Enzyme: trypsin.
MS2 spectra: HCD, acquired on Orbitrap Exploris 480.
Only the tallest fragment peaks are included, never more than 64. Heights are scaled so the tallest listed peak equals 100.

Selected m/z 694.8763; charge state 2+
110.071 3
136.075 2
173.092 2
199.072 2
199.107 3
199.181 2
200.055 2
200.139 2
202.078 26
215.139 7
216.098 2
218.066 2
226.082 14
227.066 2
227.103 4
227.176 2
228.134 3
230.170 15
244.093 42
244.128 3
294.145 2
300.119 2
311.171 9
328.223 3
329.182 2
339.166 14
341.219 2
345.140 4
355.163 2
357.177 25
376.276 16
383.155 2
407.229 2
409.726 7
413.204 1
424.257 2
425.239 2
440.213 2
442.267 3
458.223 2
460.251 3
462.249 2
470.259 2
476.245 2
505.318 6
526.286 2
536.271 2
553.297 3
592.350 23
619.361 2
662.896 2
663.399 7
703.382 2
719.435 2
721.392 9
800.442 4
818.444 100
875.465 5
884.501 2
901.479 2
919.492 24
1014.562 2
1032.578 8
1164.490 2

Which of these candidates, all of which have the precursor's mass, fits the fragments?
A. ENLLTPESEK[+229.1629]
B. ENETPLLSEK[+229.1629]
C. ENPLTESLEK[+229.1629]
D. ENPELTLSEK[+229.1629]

A = ENLLTPESEK[+229.1629].

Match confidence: 90%
Lower-ranked matches: ENILTPESEK[+229.1629] [10%]
Identified fragments (best match): 818.44 is y5; 244.09 is b2; 357.18 is b3; 919.49 is y6; 592.35 is y3; 376.28 is y1; 230.17 is whole tag; 226.08 is b2-18; 339.17 is b3-18; 721.39 is y4; 1032.58 is y7; 409.73 is y5^2+; 215.14 is internal LT; 505.32 is y2; 227.10 is internal PE; 800.44 is y5-18; 460.25 is y6^2+; 553.30 is b5-18; 328.22 is internal LLT; 199.11 is internal TP; 228.13 is internal NL; 442.27 is a4; 216.10 is a2; 901.48 is y6-18; 470.26 is b4; 227.07 is b2-17; 703.38 is y4-18; 199.18 is internal LL-28; 1014.56 is y7-18; 200.14 is internal NL-28; 329.18 is a3; 227.18 is internal LL; 341.22 is internal NLL